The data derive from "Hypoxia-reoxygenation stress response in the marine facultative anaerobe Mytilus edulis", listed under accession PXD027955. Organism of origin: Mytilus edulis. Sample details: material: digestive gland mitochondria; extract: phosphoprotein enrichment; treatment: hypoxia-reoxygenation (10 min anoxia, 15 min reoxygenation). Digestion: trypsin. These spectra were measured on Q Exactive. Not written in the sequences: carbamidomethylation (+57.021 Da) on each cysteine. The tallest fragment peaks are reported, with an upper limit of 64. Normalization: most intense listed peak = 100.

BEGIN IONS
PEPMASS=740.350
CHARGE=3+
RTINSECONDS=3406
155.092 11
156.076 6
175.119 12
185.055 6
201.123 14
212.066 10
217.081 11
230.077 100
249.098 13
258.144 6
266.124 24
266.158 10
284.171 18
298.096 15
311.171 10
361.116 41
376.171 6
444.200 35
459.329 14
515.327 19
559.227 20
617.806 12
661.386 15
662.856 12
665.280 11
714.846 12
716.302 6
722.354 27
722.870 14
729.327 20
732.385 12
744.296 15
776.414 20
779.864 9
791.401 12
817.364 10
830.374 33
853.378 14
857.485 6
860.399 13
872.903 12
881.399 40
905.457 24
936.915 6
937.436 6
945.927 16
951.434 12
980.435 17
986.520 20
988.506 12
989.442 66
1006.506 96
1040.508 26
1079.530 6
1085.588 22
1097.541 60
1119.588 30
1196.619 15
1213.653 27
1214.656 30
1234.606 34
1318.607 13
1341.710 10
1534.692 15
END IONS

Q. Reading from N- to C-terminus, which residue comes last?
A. Lysine (K).

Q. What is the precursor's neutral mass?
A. A neutral mass of 2218.028 Da follows from (m/z − 1.00728) × 3.

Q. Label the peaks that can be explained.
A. 284.171 [y2 +HK] | 444.200 [y3 +C] | 559.227 [y4 +D] | 729.327 [y6 +GI] | 830.374 [y7 +T] | 1040.508 [y9 +PI] | 1097.541 [y10 +G] | 1234.606 [y11 +H] | 617.806 [y11^2] | 714.846 [y13^2 +GH] | 881.399 [y16^2 +GFE] | 945.927 [y17^2 +E] | 989.442 [y18^2 +S] | 266.158 [y2-18] | 1079.530 [y10-18] | 872.903 [y16-17^2] | 936.915 [y17-18^2] | 937.436 [y17-17^2] | 980.435 [y18-18^2] | 311.171 [b4-18] | 258.144 [GIS internal]

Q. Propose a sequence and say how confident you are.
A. {"AGISEGFEGHHGPITGIDCHK": "confident"}

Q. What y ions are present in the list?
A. y2, y3, y4, y6, y7, y9, y10, y11, y13, y16, y17 and y18.